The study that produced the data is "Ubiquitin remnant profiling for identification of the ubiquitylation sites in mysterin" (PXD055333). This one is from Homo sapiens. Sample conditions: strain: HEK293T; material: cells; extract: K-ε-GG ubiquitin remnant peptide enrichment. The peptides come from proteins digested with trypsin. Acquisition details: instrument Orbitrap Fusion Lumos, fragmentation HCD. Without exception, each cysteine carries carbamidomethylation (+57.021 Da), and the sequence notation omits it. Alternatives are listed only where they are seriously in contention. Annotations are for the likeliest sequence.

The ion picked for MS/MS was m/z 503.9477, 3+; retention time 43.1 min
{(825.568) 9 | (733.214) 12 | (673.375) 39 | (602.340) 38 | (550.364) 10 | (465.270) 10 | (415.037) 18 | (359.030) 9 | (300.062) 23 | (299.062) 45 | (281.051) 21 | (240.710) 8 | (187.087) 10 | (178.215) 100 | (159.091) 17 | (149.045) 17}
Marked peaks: 602.340 y4, 673.375 y5 +A, 159.091 imm. W
Rank 1: IIHTSVWAGQK[GG]R 0.60
Measured neutral mass: 1508.821 Da